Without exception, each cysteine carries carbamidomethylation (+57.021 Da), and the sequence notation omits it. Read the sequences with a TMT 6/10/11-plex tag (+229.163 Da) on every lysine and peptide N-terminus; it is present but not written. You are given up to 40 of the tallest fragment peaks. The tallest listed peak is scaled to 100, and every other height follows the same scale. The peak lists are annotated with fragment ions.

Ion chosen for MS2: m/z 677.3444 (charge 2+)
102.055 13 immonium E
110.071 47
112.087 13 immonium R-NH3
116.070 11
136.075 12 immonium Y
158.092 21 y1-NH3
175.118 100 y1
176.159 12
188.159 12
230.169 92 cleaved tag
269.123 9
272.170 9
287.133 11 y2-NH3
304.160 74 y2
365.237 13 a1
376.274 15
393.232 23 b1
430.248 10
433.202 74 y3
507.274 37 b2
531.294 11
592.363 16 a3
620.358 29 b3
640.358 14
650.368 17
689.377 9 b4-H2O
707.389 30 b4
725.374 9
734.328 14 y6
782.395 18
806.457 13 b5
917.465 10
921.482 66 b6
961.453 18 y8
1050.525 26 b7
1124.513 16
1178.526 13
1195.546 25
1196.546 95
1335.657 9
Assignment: YNISVDEER (99%)
Modifications: only the fixed ones | Molecular formula: C55[13C]4H93N14[15N]O21 | Calculated mass: 1352.6775 Da | Precursor error: -2.4 ppm | Explained intensity: 66% | Backbone bonds with an ion: 8 of 8 | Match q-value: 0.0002 | Source protein: Acyl-coenzyme A oxidase (NEMVEDRAFT_v1g86003, A7RLE0) | Taxon: Nematostella vectensis | Precursor neutral mass: 1352.674 Da

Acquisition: The sample was taken from Nematostella vectensis. Sample details: material: decellularized mesoglea (extracellular matrix). Enzymatic digestion was performed using trypsin. Spectrometer: Q Exactive.